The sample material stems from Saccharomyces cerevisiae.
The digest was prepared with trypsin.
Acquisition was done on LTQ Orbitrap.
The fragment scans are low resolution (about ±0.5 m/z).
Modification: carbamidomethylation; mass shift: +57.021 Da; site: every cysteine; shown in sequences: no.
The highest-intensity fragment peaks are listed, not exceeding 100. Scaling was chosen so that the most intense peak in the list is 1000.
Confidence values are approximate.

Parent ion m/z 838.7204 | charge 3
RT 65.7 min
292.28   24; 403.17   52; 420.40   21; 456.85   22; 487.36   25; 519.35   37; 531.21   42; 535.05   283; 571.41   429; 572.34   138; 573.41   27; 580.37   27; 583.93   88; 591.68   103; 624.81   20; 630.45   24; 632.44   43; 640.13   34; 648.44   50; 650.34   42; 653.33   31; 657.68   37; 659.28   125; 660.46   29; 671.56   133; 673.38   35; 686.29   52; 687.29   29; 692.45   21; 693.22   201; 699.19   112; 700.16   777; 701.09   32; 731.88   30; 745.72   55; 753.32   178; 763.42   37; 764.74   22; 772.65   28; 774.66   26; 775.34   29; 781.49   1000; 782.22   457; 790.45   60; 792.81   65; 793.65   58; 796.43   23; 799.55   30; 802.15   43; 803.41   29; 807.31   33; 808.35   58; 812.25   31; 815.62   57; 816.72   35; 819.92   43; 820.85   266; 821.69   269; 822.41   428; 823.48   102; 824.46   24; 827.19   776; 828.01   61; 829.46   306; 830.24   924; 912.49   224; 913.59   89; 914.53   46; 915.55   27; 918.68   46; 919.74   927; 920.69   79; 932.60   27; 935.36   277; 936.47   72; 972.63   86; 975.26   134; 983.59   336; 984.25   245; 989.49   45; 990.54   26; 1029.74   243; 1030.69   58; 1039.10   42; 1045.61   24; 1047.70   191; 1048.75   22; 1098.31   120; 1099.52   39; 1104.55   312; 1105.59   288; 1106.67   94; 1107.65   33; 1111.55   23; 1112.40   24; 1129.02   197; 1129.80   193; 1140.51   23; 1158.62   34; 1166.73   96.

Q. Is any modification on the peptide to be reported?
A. Negative.

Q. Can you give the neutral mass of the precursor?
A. Computed: 2513.139 Da. Method: (m/z − 1.00728) × 3.

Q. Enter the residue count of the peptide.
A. 20 residues.

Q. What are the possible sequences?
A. EQYQQYIYGCIRPEDGHTTR
Chance of being right: 0.99

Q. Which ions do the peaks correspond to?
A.
* 403.17 = b3-H2O
* 535.05 = y9++
* 571.41 = y5
* 572.34 = y5 M+1
* 591.68 = y10++
* 659.28 = b5-H2O
* 660.46 = b5-H2O M+1
* 671.56 = y11++
* 686.29 = y6
* 687.29 = y6 M+1
* 700.16 = y12++
* 753.32 = y18+++
* 781.49 = y13++
* 822.41 = b6-H2O
* 823.48 = b6-H2O M+1
* 912.49 = y8
* 913.59 = y8 M+1
* 919.74 = y15++
* 935.36 = b7-H2O
* 972.63 = b15++
* 983.59 = y16++
* 1047.70 = y17++
* 1129.02 = y18++

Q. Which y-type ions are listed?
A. y5, y6, y8, y9, y10, y11, y12, y13, y15, y16, y17 and y18.

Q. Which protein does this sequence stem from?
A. DNA-directed RNA polymerase I subunit RPA190 (RPA190, P10964), residues 690 to 709.